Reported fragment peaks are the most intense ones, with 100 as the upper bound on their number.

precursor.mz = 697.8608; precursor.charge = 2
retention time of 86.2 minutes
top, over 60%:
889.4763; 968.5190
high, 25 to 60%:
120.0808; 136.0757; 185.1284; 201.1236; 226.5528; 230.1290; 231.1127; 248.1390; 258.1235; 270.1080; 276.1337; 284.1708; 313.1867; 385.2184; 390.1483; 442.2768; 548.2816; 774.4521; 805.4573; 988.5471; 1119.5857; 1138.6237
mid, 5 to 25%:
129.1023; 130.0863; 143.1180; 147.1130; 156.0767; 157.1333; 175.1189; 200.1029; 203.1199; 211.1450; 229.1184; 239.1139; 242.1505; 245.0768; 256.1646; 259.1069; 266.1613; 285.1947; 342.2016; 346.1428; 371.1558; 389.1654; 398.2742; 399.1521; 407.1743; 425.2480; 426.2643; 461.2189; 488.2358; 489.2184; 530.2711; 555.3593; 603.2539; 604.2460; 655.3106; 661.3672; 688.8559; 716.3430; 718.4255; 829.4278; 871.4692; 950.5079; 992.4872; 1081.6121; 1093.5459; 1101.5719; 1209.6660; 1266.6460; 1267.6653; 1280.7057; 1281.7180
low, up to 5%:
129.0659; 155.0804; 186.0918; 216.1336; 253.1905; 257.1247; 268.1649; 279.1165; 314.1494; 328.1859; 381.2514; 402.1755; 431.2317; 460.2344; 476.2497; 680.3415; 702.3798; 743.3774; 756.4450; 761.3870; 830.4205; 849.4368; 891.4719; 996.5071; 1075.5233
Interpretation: QFMVDLIYTHK, probability 0.99
Molecular formula: C65H99N15O17S; Calculated mass: 1393.7064 Da; Error: +0.5 ppm; Bond coverage: 10 of 10; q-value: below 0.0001; Protein: Carbohydrate ABC transporter substrate-binding protein, CUT1 family (Ferpe_0504, H9UAU9); Taxon: Fervidobacterium pennivorans; Measured neutral mass: 1393.707 Da; Specificity: one end was not made by the enzyme; Stretches of unproven order: none
Assignments: 120.0808 is imm. F, 129.1023 is y1-H2O, 130.0863 is y1-NH3, 136.0757 is imm. Y, 147.1130 is y1, 201.1236 is int. DL-CO, 229.1184 is int. DL, 239.1139 is int. TH, 248.1390 is a2, 258.1235 is b2-H2O, 259.1069 is b2-NH3, 266.1613 is y2-H2O, 276.1337 is b2, 279.1165 is int. FM, 284.1708 is y2, 328.1859 is int. VDL, 342.2016 is int. DLI, 346.1428 is int. MVD, 385.2184 is y3, 389.1654 is b3-H2O, 390.1483 is b3-NH3, 402.1755 is int. YTH, 407.1743 is b3, 488.2358 is b4-H2O, 489.2184 is b4-NH3, 530.2711 is y4-H2O, 548.2816 is y4, 603.2539 is b5-H2O, 604.2460 is b5-NH3, 661.3672 is y5, 688.8559 is p-H2O²⁺, 716.3430 is b6-H2O, 756.4450 is y6-H2O, 774.4521 is y6, 829.4278 is b7-H2O, 871.4692 is y7-H2O, 889.4763 is y7, 988.5471 is y8, 992.4872 is b8-H2O, 1093.5459 is b9-H2O, 1101.5719 is y9-H2O, 1119.5857 is y9, 1266.6460 is y10

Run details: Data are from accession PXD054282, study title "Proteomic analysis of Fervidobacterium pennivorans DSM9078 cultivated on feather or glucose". Source species: Fervidobacterium pennivorans DSM 9078. Experimental condition: strain: DSM 9078; genome: CP003260. Proteolytic enzyme: trypsin. The instrument in this experiment was Orbitrap Exploris 480.